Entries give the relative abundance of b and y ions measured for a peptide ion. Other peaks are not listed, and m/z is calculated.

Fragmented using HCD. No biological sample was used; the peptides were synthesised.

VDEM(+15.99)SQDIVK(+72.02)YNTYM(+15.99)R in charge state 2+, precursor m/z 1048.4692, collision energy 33
175.119=100 y1
215.103=18 b2
344.145=33 b3
491.181=16 b4
586.265=26 y4
700.308=30 y5
821.298=21 b7
863.372=60 y6
1063.488=63 y7
1162.556=74 y8
1390.667=22 y10
1605.758=18 y12

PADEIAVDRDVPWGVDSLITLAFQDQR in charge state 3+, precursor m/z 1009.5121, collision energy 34
169.097=18 b2
175.119=31 y1
284.124=35 b3
303.178=100 y2
413.167=44 b4
418.204=4 y3
526.251=13 b5
541.759=20 b10++
546.263=10 y4
591.293=5 b11++
597.288=8 b6
693.331=25 y5
761.370=11 b14++
764.369=49 y6
811.383=4 b8
868.418=4 b16++
877.453=23 y7
967.484=5 b9
968.476=5 b18++
978.500=70 y8
1082.511=54 b10
1091.584=45 y9
1181.580=54 b11
1204.668=10 y10
1251.143=5 y22++
1291.700=23 y11
1406.727=19 y12
1429.720=5 y25++
1521.733=7 b14
1562.817=9 y14
1735.829=4 b16
1845.949=7 y16

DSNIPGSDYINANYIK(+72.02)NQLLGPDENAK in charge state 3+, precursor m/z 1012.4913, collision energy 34
147.113=7 y1
203.066=11 b2
218.150=8 y2
317.109=58 b3
332.193=14 y3
430.193=16 b4
461.235=13 y4
576.262=7 y5
584.267=1 b6
671.299=1 b7
673.315=30 y6
730.337=100 y7
843.421=44 y8
949.390=2 b9
956.505=21 y9
976.455=1 b17++
1062.474=2 b10
1084.563=5 y10
1153.569=1 b20++
1198.606=18 y11
1247.554=1 b12
1303.640=2 y23++
1398.722=15 y12
1409.662=4 b25++
1511.806=5 y13
1524.660=1 b14
1674.870=3 y14
1788.913=1 y15
1859.950=2 y16
1973.993=1 y17

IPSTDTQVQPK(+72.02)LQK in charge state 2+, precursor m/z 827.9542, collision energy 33
147.113=15 y1
211.144=21 b2
275.171=13 y2
298.176=18 b3
388.255=20 y3
514.251=7 b5
588.372=5 y4
685.424=100 y5
743.357=7 b7
771.412=31 y13++
813.483=17 y6
842.425=7 b8
912.551=23 y7
970.484=10 b9
1040.610=15 y8
1067.537=15 b10
1141.658=20 y9
1256.684=13 y10
1267.653=8 b11
1357.732=17 y11
1444.764=22 y12
1541.817=4 y13

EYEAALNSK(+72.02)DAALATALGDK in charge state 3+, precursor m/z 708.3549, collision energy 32
147.113=41 y1
293.113=16 b2
319.161=33 y3
338.187=2 y7++
394.729=2 y8++
422.156=12 b3
432.245=36 y4
465.766=2 y10++
493.193=18 b4
503.282=24 y5
523.280=1 y11++
564.230=22 b5
597.270=4 b10++
604.330=47 y6
623.338=13 y12++
668.307=6 b12++
675.367=100 y7
677.314=22 b6
760.367=3 b14++
788.451=48 y8
791.357=11 b7
815.936=2 y16++
846.410=1 b16++
859.488=43 y9
930.525=34 y10
1045.552=53 y11
1193.532=5 b10
1245.668=2 y12
1264.569=4 b11
1332.701=1 y13
1335.606=1 b12

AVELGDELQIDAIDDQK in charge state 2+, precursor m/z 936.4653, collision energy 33
147.113=19 y1
171.113=100 b2
275.171=37 y2
300.155=85 b3
390.198=23 y3
413.239=12 b4
505.225=63 y4
585.288=7 b6
618.309=29 y5
689.346=46 y6
714.330=14 b7
804.373=77 y7
917.457=79 y8
955.473=14 b9
1045.516=44 y9
1158.600=38 y10
1287.643=19 y11
1402.670=15 y12
1459.691=75 y13
1572.775=18 y14